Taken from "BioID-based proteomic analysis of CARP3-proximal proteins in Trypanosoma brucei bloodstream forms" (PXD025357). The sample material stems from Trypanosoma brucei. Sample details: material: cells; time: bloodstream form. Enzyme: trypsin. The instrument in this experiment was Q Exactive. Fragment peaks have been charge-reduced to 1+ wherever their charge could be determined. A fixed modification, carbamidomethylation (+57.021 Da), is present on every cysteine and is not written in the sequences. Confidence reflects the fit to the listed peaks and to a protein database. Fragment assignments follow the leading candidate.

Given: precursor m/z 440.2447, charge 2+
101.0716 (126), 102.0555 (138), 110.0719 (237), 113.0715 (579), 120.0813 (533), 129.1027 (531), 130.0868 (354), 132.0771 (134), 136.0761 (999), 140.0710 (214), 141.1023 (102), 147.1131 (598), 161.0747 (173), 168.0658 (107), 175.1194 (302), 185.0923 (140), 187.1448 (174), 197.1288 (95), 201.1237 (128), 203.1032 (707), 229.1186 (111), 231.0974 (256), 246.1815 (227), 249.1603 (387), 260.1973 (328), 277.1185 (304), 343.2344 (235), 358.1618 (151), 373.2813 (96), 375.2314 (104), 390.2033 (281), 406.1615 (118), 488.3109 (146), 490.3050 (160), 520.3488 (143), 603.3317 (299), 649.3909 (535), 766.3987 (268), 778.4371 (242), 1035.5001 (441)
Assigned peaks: 147.11 [y1], 260.20 [y2], 373.28 [y3], 520.35 [y4], 649.39 [y5], 778.44 [y6], 231.10 [b2], 129.10 [y1-H2O], 130.09 [y1-NH3], 203.10 [a2], 390.20 [int. EFL], 406.16 [int. EEF], 102.06 [immonium E], 120.08 [immonium F]
Interpretation: TEEFLIK - almost certain
Mods: none
Elemental formula: C41H66N8O13
Precursor error: -0.1 ppm
Share of listed intensity explained: 43%
Bond coverage: 6 of 6
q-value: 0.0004
Protein's organism: Trypanosoma brucei
Measured neutral mass: 878.475 Da
Stretches of unproven order: none